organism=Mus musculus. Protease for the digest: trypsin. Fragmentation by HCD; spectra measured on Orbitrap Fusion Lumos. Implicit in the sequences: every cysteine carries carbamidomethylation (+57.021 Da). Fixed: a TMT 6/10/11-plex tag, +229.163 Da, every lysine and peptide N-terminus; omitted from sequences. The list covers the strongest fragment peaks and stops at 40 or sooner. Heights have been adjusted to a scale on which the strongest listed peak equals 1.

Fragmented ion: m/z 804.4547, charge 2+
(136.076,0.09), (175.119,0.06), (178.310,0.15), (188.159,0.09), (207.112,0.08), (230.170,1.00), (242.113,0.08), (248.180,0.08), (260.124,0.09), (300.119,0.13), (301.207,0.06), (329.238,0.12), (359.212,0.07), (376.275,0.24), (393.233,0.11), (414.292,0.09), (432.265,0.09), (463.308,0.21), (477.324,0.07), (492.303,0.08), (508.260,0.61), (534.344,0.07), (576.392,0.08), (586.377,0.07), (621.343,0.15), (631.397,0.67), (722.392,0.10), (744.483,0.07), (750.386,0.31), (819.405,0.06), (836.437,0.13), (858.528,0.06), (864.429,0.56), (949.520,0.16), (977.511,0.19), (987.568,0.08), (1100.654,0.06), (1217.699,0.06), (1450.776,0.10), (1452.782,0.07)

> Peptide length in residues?
10 residues long.

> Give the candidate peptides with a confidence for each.
YDLENLPASK, 0.99

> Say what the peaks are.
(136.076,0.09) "imm. Y", (175.119,0.06) "unassigned", (178.310,0.15) "unassigned", (188.159,0.09) "unassigned", (207.112,0.08) "unassigned", (230.170,1.00) "tag ion", (242.113,0.08) "unassigned", (248.180,0.08) "unassigned", (260.124,0.09) "unassigned", (300.119,0.13) "unassigned", (301.207,0.06) "unassigned", (329.238,0.12) "unassigned", (359.212,0.07) "unassigned", (376.275,0.24) "y1", (393.233,0.11) "b1", (414.292,0.09) "unassigned", (432.265,0.09) "unassigned", (463.308,0.21) "y2", (477.324,0.07) "unassigned", (492.303,0.08) "unassigned", (508.260,0.61) "b2", (534.344,0.07) "y3", (576.392,0.08) "unassigned", (586.377,0.07) "unassigned", (621.343,0.15) "b3", (631.397,0.67) "y4", (722.392,0.10) "a4", (744.483,0.07) "y5", (750.386,0.31) "b4", (819.405,0.06) "unassigned", (836.437,0.13) "a5", (858.528,0.06) "y6", (864.429,0.56) "b5", (949.520,0.16) "a6", (977.511,0.19) "b6", (987.568,0.08) "y7", (1100.654,0.06) "y8", (1217.699,0.06) "unassigned", (1450.776,0.10) "unassigned", (1452.782,0.07) "unassigned"

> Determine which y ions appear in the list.
y1, y2, y3, y4, y5, y6, y7 and y8.